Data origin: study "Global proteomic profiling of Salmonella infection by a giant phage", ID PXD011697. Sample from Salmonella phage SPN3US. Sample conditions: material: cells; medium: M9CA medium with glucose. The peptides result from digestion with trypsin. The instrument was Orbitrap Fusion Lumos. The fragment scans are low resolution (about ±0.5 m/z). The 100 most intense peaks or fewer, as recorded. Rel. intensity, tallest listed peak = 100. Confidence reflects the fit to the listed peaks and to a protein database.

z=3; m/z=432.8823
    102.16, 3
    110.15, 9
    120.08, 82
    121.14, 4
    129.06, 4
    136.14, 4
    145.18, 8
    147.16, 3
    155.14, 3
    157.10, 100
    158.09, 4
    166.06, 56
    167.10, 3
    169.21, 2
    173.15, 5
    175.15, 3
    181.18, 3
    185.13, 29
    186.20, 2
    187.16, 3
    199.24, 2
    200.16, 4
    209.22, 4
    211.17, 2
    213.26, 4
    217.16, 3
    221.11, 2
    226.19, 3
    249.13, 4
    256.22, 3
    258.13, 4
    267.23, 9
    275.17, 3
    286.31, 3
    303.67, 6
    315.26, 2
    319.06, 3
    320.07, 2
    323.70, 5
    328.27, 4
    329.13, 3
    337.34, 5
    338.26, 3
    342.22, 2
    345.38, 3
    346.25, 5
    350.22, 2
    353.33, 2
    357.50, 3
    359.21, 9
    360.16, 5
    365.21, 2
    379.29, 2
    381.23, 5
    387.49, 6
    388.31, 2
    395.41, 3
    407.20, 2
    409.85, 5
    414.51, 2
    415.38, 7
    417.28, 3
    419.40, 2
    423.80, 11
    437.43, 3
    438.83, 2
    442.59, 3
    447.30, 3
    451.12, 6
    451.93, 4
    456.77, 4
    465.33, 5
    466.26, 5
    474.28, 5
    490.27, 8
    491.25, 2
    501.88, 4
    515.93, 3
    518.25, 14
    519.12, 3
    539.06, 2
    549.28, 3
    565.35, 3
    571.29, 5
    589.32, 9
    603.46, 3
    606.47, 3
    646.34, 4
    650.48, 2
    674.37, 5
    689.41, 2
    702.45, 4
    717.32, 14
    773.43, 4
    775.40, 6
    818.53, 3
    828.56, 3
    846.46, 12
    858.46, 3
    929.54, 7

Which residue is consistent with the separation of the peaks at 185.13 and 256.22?
The spacing of 71.09 matches alanine (A), whose residue mass is 71.04.

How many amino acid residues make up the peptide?
Its length is 12 residues.

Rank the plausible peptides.
AIATAHHAQETF (very high)

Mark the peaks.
[(110.15, "H immonium"), (120.08, "F immonium"), (157.10, "a2"), (166.06, "y1"), (185.13, "b2"), (256.22, "b3"), (267.23, "y2"), (565.35, "b6"), (702.45, "b7"), (773.43, "b8")]

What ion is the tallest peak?
It is a2 at m/z 157.10: the first 2 residues (AI), charge 1+, minus CO.